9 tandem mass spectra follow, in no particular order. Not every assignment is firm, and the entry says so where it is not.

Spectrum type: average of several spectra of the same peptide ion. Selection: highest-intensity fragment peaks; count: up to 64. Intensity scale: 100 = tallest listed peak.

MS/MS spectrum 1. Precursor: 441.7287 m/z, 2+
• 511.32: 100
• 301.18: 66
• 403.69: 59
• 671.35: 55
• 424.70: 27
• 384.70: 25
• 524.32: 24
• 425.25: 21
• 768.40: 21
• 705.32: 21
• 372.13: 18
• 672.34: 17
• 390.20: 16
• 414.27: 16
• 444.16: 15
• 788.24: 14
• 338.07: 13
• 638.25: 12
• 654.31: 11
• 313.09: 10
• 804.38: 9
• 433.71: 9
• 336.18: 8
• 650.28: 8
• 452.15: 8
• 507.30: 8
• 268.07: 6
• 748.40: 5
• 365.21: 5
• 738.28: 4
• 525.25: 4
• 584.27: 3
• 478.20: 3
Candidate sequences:
  NPC[Carbamidomethyl]PLPGK [0.99]
Cleavages seen: 5 of 7
What each peak is:
• 511.32: 100 y5
• 301.18: 66 y3
• 403.69: 59 n/a
• 671.35: 55 y6
• 424.70: 27 n/a
• 384.70: 25 y7^2
• 524.32: 24 n/a
• 425.25: 21 n/a
• 768.40: 21 y7
• 705.32: 21 n/a
• 372.13: 18 b3
• 672.34: 17 y6 isotope
• 390.20: 16 n/a
• 414.27: 16 y4
• 444.16: 15 n/a
• 788.24: 14 n/a
• 338.07: 13 n/a
• 638.25: 12 n/a
• 654.31: 11 y6-NH3
• 313.09: 10 n/a
• 804.38: 9 n/a
• 433.71: 9 n/a
• 336.18: 8 y6^2
• 650.28: 8 n/a
• 452.15: 8 b4-NH3
• 507.30: 8 n/a
• 268.07: 6 n/a
• 748.40: 5 n/a
• 365.21: 5 int. PLPG
• 738.28: 4 n/a
• 525.25: 4 n/a
• 584.27: 3 n/a
• 478.20: 3 n/a

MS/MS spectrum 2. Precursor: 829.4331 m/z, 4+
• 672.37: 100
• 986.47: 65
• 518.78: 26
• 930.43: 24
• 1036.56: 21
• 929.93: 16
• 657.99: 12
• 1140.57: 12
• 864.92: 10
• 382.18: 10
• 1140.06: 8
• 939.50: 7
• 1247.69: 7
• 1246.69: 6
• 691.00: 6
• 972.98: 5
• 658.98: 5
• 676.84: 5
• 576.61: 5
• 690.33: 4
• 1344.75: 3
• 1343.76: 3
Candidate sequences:
  MHLPPLGHGPAPFPYDMLPPLPPPEVLEQK [0.90]
Cleavages seen: 8 of 29
What each peak is:
• 672.37: 100 y12^2
• 986.47: 65 b18^2
• 518.78: 26 y9^2
• 930.43: 24 b17^2 isotope
• 1036.56: 21 y9
• 929.93: 16 b17^2
• 657.99: 12 b18^3
• 1140.57: 12 b21^2 isotope
• 864.92: 10 n/a
• 382.18: 10 b3
• 1140.06: 8 b21^2
• 939.50: 7 y8
• 1247.69: 7 y11 isotope
• 1246.69: 6 y11
• 691.00: 6 n/a
• 972.98: 5 n/a
• 658.98: 5 n/a
• 676.84: 5 b13^2
• 576.61: 5 b16^3
• 690.33: 4 b19^3
• 1344.75: 3 n/a
• 1343.76: 3 n/a

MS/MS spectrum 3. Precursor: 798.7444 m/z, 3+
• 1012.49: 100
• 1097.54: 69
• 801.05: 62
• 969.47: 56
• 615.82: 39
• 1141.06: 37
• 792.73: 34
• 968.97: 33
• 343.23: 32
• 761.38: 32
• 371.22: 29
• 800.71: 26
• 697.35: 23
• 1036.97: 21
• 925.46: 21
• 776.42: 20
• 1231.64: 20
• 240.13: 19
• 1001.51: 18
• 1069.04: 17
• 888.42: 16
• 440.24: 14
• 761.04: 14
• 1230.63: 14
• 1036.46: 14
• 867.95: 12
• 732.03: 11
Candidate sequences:
  LSGLSSDDILYPDNKPAYNALK [0.99]
Cleavages seen: 11 of 21
What each peak is:
• 1012.49: 100 y18^2
• 1097.54: 69 y20^2
• 801.05: 62 n/a
• 969.47: 56 y17^2 isotope
• 615.82: 39 y11^2
• 1141.06: 37 y21^2
• 792.73: 34 prec-H2O^3
• 968.97: 33 y17^2
• 343.23: 32 a4
• 761.38: 32 y21^3 isotope
• 371.22: 29 b4
• 800.71: 26 n/a
• 697.35: 23 y12^2
• 1036.97: 21 n/a
• 925.46: 21 y16^2
• 776.42: 20 y7
• 1231.64: 20 y11 isotope
• 240.13: 19 b3-H2O
• 1001.51: 18 b10
• 1069.04: 17 y19^2
• 888.42: 16 b9
• 440.24: 14 b5-H2O
• 761.04: 14 y21^3
• 1230.63: 14 y11
• 1036.46: 14 n/a
• 867.95: 12 y15^2
• 732.03: 11 y20^3

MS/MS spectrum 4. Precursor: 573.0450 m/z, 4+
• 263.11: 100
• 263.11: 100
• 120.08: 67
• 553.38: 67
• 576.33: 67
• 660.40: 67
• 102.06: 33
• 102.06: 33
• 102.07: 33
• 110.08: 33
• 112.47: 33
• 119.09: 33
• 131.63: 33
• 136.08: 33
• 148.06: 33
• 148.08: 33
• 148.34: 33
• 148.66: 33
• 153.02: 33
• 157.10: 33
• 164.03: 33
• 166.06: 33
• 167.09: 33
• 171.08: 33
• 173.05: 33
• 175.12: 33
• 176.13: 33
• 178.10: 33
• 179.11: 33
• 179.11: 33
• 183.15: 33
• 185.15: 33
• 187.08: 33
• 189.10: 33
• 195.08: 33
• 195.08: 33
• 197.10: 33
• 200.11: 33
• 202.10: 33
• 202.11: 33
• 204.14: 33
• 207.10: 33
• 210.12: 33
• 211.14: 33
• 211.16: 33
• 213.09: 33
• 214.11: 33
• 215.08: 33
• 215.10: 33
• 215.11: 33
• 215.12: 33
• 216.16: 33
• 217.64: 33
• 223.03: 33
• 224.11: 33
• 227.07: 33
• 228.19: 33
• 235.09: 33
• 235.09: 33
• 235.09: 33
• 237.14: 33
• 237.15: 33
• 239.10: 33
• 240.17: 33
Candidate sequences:
  NHPLLQDPDSPGLTSLTRGDR [0.60]
  something unlisted [0.40]
What each peak is:
• 263.11: 100 n/a
• 263.11: 100 n/a
• 120.08: 67 n/a
• 553.38: 67 n/a
• 576.33: 67 n/a
• 660.40: 67 n/a
• 102.06: 33 n/a
• 102.06: 33 n/a
• 102.07: 33 n/a
• 110.08: 33 n/a
• 112.47: 33 n/a
• 119.09: 33 n/a
• 131.63: 33 n/a
• 136.08: 33 n/a
• 148.06: 33 n/a
• 148.08: 33 n/a
• 148.34: 33 n/a
• 148.66: 33 n/a
• 153.02: 33 n/a
• 157.10: 33 n/a
• 164.03: 33 n/a
• 166.06: 33 n/a
• 167.09: 33 n/a
• 171.08: 33 n/a
• 173.05: 33 n/a
• 175.12: 33 y1
• 176.13: 33 n/a
• 178.10: 33 n/a
• 179.11: 33 n/a
• 179.11: 33 n/a
• 183.15: 33 n/a
• 185.15: 33 n/a
• 187.08: 33 n/a
• 189.10: 33 n/a
• 195.08: 33 n/a
• 195.08: 33 n/a
• 197.10: 33 n/a
• 200.11: 33 n/a
• 202.10: 33 n/a
• 202.11: 33 y5^3
• 204.14: 33 n/a
• 207.10: 33 n/a
• 210.12: 33 n/a
• 211.14: 33 n/a
• 211.16: 33 n/a
• 213.09: 33 n/a
• 214.11: 33 n/a
• 215.08: 33 n/a
• 215.10: 33 n/a
• 215.11: 33 n/a
• 215.12: 33 n/a
• 216.16: 33 n/a
• 217.64: 33 n/a
• 223.03: 33 n/a
• 224.11: 33 a2
• 227.07: 33 n/a
• 228.19: 33 n/a
• 235.09: 33 b2-NH3
• 235.09: 33 n/a
• 235.09: 33 n/a
• 237.14: 33 n/a
• 237.15: 33 n/a
• 239.10: 33 n/a
• 240.17: 33 n/a

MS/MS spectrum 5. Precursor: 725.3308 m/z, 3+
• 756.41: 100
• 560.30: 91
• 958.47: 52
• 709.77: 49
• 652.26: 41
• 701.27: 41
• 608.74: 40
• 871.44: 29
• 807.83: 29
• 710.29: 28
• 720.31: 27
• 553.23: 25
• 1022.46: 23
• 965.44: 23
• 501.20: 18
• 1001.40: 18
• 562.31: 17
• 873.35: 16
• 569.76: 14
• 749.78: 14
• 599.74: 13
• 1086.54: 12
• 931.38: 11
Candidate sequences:
  MNSSTHQSGASQSDPVPTTNK [0.90]
Cleavages seen: 7 of 20
What each peak is:
• 756.41: 100 y7
• 560.30: 91 y5
• 958.47: 52 y9
• 709.77: 49 b14^2
• 652.26: 41 b13^2
• 701.27: 41 b14-NH3^2
• 608.74: 40 b12^2
• 871.44: 29 y8
• 807.83: 29 b16^2
• 710.29: 28 n/a
• 720.31: 27 n/a
• 553.23: 25 n/a
• 1022.46: 23 n/a
• 965.44: 23 n/a
• 501.20: 18 b10^2
• 1001.40: 18 b10
• 562.31: 17 n/a
• 873.35: 16 b8
• 569.76: 14 n/a
• 749.78: 14 b15-NH3^2
• 599.74: 13 b12-H2O^2
• 1086.54: 12 y10
• 931.38: 11 n/a

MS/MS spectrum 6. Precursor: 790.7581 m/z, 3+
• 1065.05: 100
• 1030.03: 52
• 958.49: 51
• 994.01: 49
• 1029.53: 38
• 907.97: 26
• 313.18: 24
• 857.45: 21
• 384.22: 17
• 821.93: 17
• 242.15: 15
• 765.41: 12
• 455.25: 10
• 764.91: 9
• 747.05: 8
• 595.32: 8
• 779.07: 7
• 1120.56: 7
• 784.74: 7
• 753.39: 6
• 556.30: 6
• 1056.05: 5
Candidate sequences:
  LQAAATTANPLELRPVFEC[Carbamidomethyl]LR [0.90]
Cleavages seen: 9 of 20
What each peak is:
• 1065.05: 100 y19^2
• 1030.03: 52 y18^2 isotope
• 958.49: 51 y16^2
• 994.01: 49 y17^2
• 1029.53: 38 y18^2
• 907.97: 26 y15^2
• 313.18: 24 b3
• 857.45: 21 y14^2
• 384.22: 17 b4
• 821.93: 17 y13^2
• 242.15: 15 b2
• 765.41: 12 b15-H2O^2
• 455.25: 10 b5
• 764.91: 9 y12^2
• 747.05: 8 n/a
• 595.32: 8 y9^2
• 779.07: 7 n/a
• 1120.56: 7 y20-NH3^2
• 784.74: 7 prec-H2O^3
• 753.39: 6 n/a
• 556.30: 6 b6
• 1056.05: 5 y19-H2O^2

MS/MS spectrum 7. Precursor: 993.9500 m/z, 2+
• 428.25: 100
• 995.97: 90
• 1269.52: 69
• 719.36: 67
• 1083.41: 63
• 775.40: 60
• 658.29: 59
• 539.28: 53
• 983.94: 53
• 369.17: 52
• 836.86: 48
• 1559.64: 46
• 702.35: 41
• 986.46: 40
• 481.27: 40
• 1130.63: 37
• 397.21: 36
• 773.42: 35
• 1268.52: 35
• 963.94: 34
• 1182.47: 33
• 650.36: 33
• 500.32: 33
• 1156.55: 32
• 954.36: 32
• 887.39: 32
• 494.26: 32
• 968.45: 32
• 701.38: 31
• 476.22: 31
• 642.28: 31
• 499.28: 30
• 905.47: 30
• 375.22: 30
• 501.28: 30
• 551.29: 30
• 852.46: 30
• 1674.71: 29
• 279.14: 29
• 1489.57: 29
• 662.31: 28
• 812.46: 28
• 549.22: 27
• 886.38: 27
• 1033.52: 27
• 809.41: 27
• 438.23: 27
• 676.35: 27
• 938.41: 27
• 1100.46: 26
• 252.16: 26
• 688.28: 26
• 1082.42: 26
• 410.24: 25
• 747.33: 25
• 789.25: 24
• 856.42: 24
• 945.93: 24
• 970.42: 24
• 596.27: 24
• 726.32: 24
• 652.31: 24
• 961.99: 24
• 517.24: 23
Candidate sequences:
  NTVLAGYSVQDDEDEFGK [0.90]
Cleavages seen: 6 of 17
What each peak is:
• 428.25: 100 b4
• 995.97: 90 n/a
• 1269.52: 69 n/a
• 719.36: 67 b7
• 1083.41: 63 n/a
• 775.40: 60 n/a
• 658.29: 59 n/a
• 539.28: 53 b6-NH3
• 983.94: 53 n/a
• 369.17: 52 n/a
• 836.86: 48 y15^2
• 1559.64: 46 y14
• 702.35: 41 n/a
• 986.46: 40 n/a
• 481.27: 40 b5-H2O
• 1130.63: 37 n/a
• 397.21: 36 n/a
• 773.42: 35 n/a
• 1268.52: 35 y11
• 963.94: 34 n/a
• 1182.47: 33 n/a
• 650.36: 33 n/a
• 500.32: 33 n/a
• 1156.55: 32 n/a
• 954.36: 32 y8
• 887.39: 32 n/a
• 494.26: 32 n/a
• 968.45: 32 n/a
• 701.38: 31 n/a
• 476.22: 31 n/a
• 642.28: 31 n/a
• 499.28: 30 b5
• 905.47: 30 b9
• 375.22: 30 n/a
• 501.28: 30 n/a
• 551.29: 30 n/a
• 852.46: 30 n/a
• 1674.71: 29 n/a
• 279.14: 29 n/a
• 1489.57: 29 n/a
• 662.31: 28 n/a
• 812.46: 28 n/a
• 549.22: 27 n/a
• 886.38: 27 n/a
• 1033.52: 27 b10
• 809.41: 27 n/a
• 438.23: 27 n/a
• 676.35: 27 n/a
• 938.41: 27 n/a
• 1100.46: 26 n/a
• 252.16: 26 n/a
• 688.28: 26 n/a
• 1082.42: 26 y9
• 410.24: 25 b4-H2O
• 747.33: 25 n/a
• 789.25: 24 n/a
• 856.42: 24 n/a
• 945.93: 24 n/a
• 970.42: 24 n/a
• 596.27: 24 n/a
• 726.32: 24 n/a
• 652.31: 24 n/a
• 961.99: 24 n/a
• 517.24: 23 n/a

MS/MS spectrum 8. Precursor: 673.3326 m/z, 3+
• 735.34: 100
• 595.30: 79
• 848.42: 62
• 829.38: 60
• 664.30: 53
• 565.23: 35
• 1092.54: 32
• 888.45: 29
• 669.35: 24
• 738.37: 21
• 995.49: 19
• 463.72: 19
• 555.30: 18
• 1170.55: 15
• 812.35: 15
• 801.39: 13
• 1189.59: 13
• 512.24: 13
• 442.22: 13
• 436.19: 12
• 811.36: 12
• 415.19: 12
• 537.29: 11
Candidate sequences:
  PAVSSLNC[Carbamidomethyl]PPFIAVETC[Carbamidomethyl]R [0.99]
Cleavages seen: 11 of 17
What each peak is:
• 735.34: 100 y6
• 595.30: 79 y10^2
• 848.42: 62 y7
• 829.38: 60 b8
• 664.30: 53 y5
• 565.23: 35 y4
• 1092.54: 32 y9
• 888.45: 29 n/a
• 669.35: 24 b7
• 738.37: 21 n/a
• 995.49: 19 y8
• 463.72: 19 n/a
• 555.30: 18 b6
• 1170.55: 15 b11
• 812.35: 15 b8-NH3
• 801.39: 13 a8
• 1189.59: 13 y10
• 512.24: 13 n/a
• 442.22: 13 b5
• 436.19: 12 y3
• 811.36: 12 b8-H2O
• 415.19: 12 n/a
• 537.29: 11 b6-H2O

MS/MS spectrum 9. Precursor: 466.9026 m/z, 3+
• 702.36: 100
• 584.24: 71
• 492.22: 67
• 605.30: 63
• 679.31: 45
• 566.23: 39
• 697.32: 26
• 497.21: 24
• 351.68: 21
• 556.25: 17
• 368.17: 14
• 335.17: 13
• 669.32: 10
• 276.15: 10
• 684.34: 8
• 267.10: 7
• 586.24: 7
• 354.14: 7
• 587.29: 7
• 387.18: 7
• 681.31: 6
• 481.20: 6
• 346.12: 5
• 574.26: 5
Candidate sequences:
  MVHESIPLSEEK [0.99]
Cleavages seen: 7 of 11
What each peak is:
• 702.36: 100 y6
• 584.24: 71 b5
• 492.22: 67 y4
• 605.30: 63 y5
• 679.31: 45 b6-H2O
• 566.23: 39 b5-H2O
• 697.32: 26 b6
• 497.21: 24 b4
• 351.68: 21 y6^2
• 556.25: 17 a5
• 368.17: 14 b3
• 335.17: 13 n/a
• 669.32: 10 a6
• 276.15: 10 y2
• 684.34: 8 y6-H2O
• 267.10: 7 int. HE
• 586.24: 7 n/a
• 354.14: 7 int. HES
• 587.29: 7 y5-H2O
• 387.18: 7 y3-H2O
• 681.31: 6 n/a
• 481.20: 6 n/a
• 346.12: 5 int. SEE
• 574.26: 5 n/a

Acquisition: Taxon: Zea mays. For these spectra the fragmentation method was CID.